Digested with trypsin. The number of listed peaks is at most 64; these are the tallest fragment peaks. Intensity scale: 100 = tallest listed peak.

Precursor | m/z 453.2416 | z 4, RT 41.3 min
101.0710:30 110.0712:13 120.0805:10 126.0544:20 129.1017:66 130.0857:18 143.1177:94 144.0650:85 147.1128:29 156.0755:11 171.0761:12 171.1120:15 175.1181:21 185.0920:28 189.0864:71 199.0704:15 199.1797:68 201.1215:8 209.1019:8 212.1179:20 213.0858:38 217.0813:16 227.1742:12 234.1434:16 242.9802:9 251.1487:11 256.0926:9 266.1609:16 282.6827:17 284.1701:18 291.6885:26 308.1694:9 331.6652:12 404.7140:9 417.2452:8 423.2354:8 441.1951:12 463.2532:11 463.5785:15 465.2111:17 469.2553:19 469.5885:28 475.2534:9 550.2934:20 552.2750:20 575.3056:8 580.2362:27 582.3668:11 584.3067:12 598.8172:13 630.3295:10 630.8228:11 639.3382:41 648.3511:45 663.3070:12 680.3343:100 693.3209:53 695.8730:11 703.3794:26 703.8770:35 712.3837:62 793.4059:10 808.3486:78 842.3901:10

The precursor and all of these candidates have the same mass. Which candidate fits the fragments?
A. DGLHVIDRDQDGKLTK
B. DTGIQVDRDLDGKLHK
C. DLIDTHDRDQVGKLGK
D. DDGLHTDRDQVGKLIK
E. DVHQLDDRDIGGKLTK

It's B: DTGIQVDRDLDGKLHK.

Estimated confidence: 0.99
Matched peaks:
147.11 y1
284.17 y2
582.37 y5
291.69 y5²⁺
463.25 y8²⁺
598.82 y10²⁺
648.35 y11²⁺
712.38 y12²⁺
475.25 y12³⁺
217.08 b2
129.10 y1-H2O
130.09 y1-NH3
266.16 y2-H2O
639.34 y11-H2O²⁺
703.38 y12-H2O²⁺
703.88 y12-NH3²⁺
199.07 b2-H2O
256.09 b3-H2O
189.09 a2
101.07 imm. Q
110.07 imm. H